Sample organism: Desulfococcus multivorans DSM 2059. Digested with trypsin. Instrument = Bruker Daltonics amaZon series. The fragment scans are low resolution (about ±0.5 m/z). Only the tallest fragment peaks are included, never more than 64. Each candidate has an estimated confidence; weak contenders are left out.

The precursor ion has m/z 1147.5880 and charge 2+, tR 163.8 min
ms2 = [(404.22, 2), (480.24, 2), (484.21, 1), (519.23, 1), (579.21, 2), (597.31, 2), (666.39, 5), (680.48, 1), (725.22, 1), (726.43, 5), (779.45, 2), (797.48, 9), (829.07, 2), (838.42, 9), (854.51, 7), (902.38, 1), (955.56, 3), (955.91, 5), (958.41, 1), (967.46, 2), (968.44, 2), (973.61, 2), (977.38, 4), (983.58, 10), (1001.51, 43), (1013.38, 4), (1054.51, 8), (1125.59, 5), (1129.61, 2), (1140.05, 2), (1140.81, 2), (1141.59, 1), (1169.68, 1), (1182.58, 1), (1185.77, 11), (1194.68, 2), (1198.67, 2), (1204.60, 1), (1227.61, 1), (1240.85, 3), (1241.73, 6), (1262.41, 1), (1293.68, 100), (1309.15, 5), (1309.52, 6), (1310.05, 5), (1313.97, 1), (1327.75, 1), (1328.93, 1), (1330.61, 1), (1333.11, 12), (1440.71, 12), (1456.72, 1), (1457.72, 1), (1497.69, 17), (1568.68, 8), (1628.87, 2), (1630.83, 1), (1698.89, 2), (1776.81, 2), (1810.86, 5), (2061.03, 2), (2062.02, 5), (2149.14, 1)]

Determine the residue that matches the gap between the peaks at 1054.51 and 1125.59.
A gap of 71.08 fits alanine (A), residue mass 71.04.

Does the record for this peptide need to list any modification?
The answer is no.

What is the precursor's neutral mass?
With 1.00728 as the proton mass, (m/z − 1.00728) × 2 = 2293.161 Da.

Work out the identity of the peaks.
404.22	y4
666.39	y6
726.43	b7
779.45	b8-H2O
797.48	b8
838.42	y8
854.51	b9
955.56	y19²⁺
967.46	y9
983.58	b10-H2O
1001.51	b10
1054.51	y10
1125.59	y11
1169.68	b12
1240.85	b13
1293.68	y13
1327.75	b14
1328.93	b14 M+1
1440.71	y14
1497.69	y15
1568.68	y16
1628.87	b17
1810.86	y18
2061.03	b21

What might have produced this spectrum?
LGVDVLEAGFPAASEGDFDAVSK [99%]

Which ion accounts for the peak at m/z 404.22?
m/z 404.22 corresponds to y4, i.e. the last 4 residues (AVSK), charge 1+.

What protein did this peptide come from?
2-isopropylmalate synthase (leuA, S7U726), residues 38 to 60.

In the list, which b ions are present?
b7, b8, b9, b10, b12, b13, b14, b17 and b21.

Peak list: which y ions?
y4, y6, y8, y9, y10, y11, y13, y14, y15, y16, y18 and y19.